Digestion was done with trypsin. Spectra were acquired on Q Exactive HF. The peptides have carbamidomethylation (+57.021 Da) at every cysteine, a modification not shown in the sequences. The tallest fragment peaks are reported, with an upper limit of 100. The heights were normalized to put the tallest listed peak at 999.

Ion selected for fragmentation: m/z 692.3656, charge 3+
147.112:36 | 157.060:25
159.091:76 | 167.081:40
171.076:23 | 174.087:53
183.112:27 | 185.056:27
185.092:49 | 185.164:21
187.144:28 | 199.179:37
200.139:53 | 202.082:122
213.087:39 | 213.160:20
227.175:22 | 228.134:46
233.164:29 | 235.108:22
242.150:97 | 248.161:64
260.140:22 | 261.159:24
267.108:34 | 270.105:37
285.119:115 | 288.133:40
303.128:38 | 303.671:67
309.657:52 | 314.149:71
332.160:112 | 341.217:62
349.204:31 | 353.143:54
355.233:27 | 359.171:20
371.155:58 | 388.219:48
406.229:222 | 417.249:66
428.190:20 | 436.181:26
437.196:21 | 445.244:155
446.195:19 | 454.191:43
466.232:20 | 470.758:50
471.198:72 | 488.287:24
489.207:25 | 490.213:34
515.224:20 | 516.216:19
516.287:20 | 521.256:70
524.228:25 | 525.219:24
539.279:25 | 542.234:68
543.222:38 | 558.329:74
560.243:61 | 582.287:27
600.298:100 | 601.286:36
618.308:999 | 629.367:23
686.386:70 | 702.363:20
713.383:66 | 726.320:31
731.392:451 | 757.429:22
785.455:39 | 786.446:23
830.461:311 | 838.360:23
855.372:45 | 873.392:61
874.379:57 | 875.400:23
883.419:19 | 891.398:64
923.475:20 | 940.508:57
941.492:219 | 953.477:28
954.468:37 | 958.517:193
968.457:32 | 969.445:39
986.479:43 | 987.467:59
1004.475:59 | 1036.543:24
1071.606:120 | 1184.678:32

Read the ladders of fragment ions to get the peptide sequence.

With m/z 692.3656 and charge 3+, the precursor has a neutral mass of 2074.075 Da.

Take water plus a proton (19.018) as the start and read the y series from the C-terminus:
y1 147.112: +128.094 = K
y2 248.161: +101.049 = T
y3 349.204: +101.043 = T
y4 406.229: +57.025 = G
y5 521.256: +115.027 = D
y6 618.308: +97.052 = P
y7 731.392: +113.084 = L/I
y8 830.461: +99.069 = V
y9 958.517: +128.056 = Q
y10 1071.606: +113.089 = L/I
y11 1184.678: +113.072 = L/I
Going from the last y ion to the whole peptide (MH+): 890.40 = a gap that this step does not resolve

b-ion series, N-terminus onward, starting at 1.007 (a proton):
b2 202.082: +201.075 = a gap consistent with N + S
b3 303.128: +101.046 = T
b4 489.207: +186.079 = W
b5 560.243: +71.036 = A
b? 891.398: +331.155 = a gap that this step does not resolve
b? 1004.475: +113.077 = L/I

Reading, N- to C-terminus: [gap 201.075]TWA[gap 331.155]LLQVLPDGTTK (unresolved stretches are given as masses). Each L may be isoleucine.

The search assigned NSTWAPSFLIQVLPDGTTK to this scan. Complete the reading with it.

201.075 Da is NS, whose residues add up to 201.075.
331.155 Da is PSF, whose residues add up to 331.153.
Peptide mass: 2074.074 Da (calculated).

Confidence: 99%
Annotated peaks: [(147.112, "y1"), (248.161, "y2"), (349.204, "y3"), (406.229, "y4"), (521.256, "y5"), (618.308, "y6"), (309.657, "y6(2+)"), (731.392, "y7"), (830.461, "y8"), (958.517, "y9"), (1071.606, "y10"), (1184.678, "y11"), (202.082, "b2"), (303.128, "b3"), (489.207, "b4"), (560.243, "b5"), (891.398, "b8"), (1004.475, "b9"), (388.219, "y4-H2O"), (600.298, "y6-H2O"), (601.286, "y6-NH3"), (713.383, "y7-H2O"), (940.508, "y9-H2O"), (941.492, "y9-NH3"), (470.758, "y9-H2O(2+)"), (185.056, "b2-NH3"), (285.119, "b3-H2O"), (471.198, "b4-H2O"), (542.234, "b5-H2O"), (543.222, "b5-NH3"), (726.320, "b7-H2O"), (873.392, "b8-H2O"), (874.379, "b8-NH3"), (986.479, "b9-H2O"), (174.087, "a2"), (167.081, "int. PS-H2O"), (185.092, "int. PS"), (185.164, "int. VL-CO"), (199.179, "int. LI-CO"), (200.139, "int. QV-CO"), (213.087, "int. PD"), (213.160, "int. VL"), (227.175, "int. LI"), (228.134, "int. QV"), (233.164, "int. FL-CO"), (235.108, "int. SF"), (242.150, "int. IQ"), (260.140, "int. TW-CO"), (261.159, "int. FL"), (270.105, "int. PDG"), (288.133, "int. TW"), (314.149, "int. PSF-H2O"), (332.160, "int. PSF"), (341.217, "int. IQV"), (355.233, "int. LIQ"), (359.171, "int. TWA"), (371.155, "int. PDGT"), (445.244, "int. PSFL"), (558.329, "int. PSFLI"), (686.386, "int. PSFLIQ"), (159.091, "imm W")]